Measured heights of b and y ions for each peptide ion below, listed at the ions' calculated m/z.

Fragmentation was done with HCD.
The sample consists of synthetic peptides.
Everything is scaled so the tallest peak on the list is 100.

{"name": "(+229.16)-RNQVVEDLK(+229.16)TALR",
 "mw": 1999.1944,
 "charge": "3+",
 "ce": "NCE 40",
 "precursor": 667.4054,
 "mz_array": [1070.579,955.552,930.630,913.549,857.007,826.510,821.488,817.546,807.972,770.964,637.388,628.373,592.335,535.793,523.332,500.314,478.280,465.819,460.288,413.758,409.276,386.271,364.224,359.240,314.690,288.203,175.119],
 "intensity_array": [25,5,5,26,8,5,8,2,8,6,5,5,5,23,12,11,6,61,7,3,3,13,4,3,6,17,100],
 "assignment": ["b7","b6","y6","b12^2+","b11^2+","b5","b10^2+","y5","y12^2+","b9^2+","y9^2+","b3","b8^2+","b7^2+","y7^2+","b2","b6^2+","y6^2+","y4","b5^2+","y5^2+","b1","b4^2+","y3","b3^2+","y2","y1"]}

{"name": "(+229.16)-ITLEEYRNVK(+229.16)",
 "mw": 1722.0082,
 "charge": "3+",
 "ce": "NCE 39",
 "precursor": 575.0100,
 "mz_array": [1166.637,978.535,815.471,690.888,686.429,674.377,640.364,624.843,589.387,583.822,567.821,557.386,519.301,475.344,454.779,444.302,376.276,373.248,343.254],
 "intensity_array": [1,4,42,27,37,3,6,7,35,4,13,20,24,16,100,22,47,3,23],
 "assignment": ["y7","b6","b5","y9^2+","b4","b9^2+","y8^2+","b8^2+","y3","y7^2+","b7^2+","b3","y6^2+","y2","y5^2+","b2","y1","y4^2+","b1"]}

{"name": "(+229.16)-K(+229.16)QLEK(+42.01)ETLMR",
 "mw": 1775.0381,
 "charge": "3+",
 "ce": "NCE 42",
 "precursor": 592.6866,
 "mz_array": [1189.625,1061.566,957.613,948.482,819.439,735.950,715.487,679.408,649.334,628.884,587.428,564.363,520.291,479.310,419.243,414.789,358.247,306.159,294.218,175.119],
 "intensity_array": [20,10,7,18,33,10,5,35,13,70,6,55,35,51,9,18,31,11,24,100],
 "assignment": ["y9","y8","b4","y7","y6","b8^2+","b2","b7^2+","y5","b6^2+","b1","b5^2+","y4","b4^2+","y3","b3^2+","b2^2+","y2","b1^2+","y1"]}

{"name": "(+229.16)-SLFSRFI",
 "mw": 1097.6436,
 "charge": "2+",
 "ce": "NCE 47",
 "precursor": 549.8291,
 "mz_array": [782.456,669.372,664.387,577.355,522.303,484.282,435.271,430.286,410.748,317.202,279.170,132.102],
 "intensity_array": [9,10,23,55,7,4,5,100,12,64,20,7],
 "assignment": ["y6","y5","b4","b3","y4","b6^2+","y3","b2","b5^2+","b1","y2","y1"]}

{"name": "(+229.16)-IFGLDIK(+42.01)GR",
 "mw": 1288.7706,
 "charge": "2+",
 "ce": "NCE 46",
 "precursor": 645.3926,
 "mz_array": [947.531,888.539,800.462,775.455,660.428,630.357,547.344,515.330,490.323,402.246,343.254,232.140,175.119],
 "intensity_array": [17,7,11,81,9,7,30,100,16,11,49,16,47],
 "assignment": ["y8","b6","y7","b5","b4","y5","b3","y4","b2","y3","b1","y2","y1"]}

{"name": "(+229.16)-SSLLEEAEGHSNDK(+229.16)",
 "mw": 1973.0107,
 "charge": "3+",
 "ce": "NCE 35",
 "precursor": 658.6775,
 "mz_array": [1145.589,1088.567,1086.538,1015.501,959.525,888.488,886.458,829.437,799.878,759.445,742.365,729.357,692.378,685.344,641.827,630.402,608.294,605.346,543.773,517.318,508.254,491.303,443.733,415.222,404.234,376.276,317.202],
 "intensity_array": [36,23,3,5,21,33,15,11,9,33,3,3,100,9,16,29,5,38,9,22,7,15,23,41,6,49,5],
 "assignment": ["b9","b8","y8","y7","b7","b6","y6","y5","b13^2+","b5","b12^2+","y11^2+","y4","b11^2+","b10^2+","b4","y9^2+","y3","y8^2+","b3","y7^2+","y2","y6^2+","y5^2+","b2","y1","b1"]}

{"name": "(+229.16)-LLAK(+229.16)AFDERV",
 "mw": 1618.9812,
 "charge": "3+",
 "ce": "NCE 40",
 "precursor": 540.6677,
 "mz_array": [736.362,673.908,639.374,609.387,582.832,551.873,547.314,527.375,518.257,478.339,456.338,442.820,403.230,343.254,274.187,118.086],
 "intensity_array": [3,11,6,100,2,9,1,7,1,15,10,15,71,17,13,2],
 "assignment": ["y6","b8^2+","y9^2+","b7^2+","y8^2+","b6^2+","y7^2+","b3","y4","b5^2+","b2","b4^2+","y3","b1","y2","y1"]}